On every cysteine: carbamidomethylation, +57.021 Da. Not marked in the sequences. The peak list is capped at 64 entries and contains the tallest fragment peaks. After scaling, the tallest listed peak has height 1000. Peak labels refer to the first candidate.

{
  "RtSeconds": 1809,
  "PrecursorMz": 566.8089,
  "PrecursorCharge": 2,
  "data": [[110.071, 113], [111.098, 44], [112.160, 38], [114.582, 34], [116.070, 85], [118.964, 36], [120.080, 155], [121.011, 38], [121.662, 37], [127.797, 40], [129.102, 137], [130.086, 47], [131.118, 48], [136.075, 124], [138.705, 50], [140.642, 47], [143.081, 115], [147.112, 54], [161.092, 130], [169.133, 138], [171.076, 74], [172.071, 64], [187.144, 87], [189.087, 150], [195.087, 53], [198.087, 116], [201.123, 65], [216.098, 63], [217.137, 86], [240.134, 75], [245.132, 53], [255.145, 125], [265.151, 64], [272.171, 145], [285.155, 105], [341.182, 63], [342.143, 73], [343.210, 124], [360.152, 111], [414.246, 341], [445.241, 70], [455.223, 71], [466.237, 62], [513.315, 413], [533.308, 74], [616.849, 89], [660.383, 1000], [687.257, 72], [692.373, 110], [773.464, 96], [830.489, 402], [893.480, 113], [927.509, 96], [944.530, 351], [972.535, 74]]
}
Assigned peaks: y2 at 272.171, y3 at 343.210, y4 at 414.246, y5 at 513.315, y6 at 660.383, y7 at 773.464, y8 at 830.489, y9 at 944.530, b2 at 189.087, b4 at 360.152, y2-17 at 255.145, y9-17 at 927.509, b2-18 at 171.076, b4-18 at 342.143, b5-18 at 455.223, a2 at 161.092, internal-AA at 143.081, internal-NG at 172.071, internal-TN-18 at 198.087, internal-TN at 216.098, internal-AAP at 240.134, internal-NGL at 285.155, imm. F at 120.080
Putative peptide: STNGLFVAAPR (high)
Mods: none | Monoisotopic mass: 1131.6037 Da | Precursor error: -0.4 ppm | Share of listed intensity explained: 66% | Bond coverage: 8 of 10 | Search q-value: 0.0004 | Source protein: Chitinase ChiA (chiA, A5FB63) | Protein positions: 322-332 | Observed mass: 1131.603 Da | Cleavage: one end was not made by the enzyme

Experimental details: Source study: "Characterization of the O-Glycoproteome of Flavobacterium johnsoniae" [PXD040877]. The sample was prepared from Flavobacterium johnsoniae UW101. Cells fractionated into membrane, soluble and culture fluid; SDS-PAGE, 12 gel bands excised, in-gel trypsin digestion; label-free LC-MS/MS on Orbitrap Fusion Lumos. Sample conditions: strain: UW101; extract: SDS-PAGE gel bands, trypsin digest. The peptides come from proteins digested with trypsin. MS used: Orbitrap Fusion Lumos.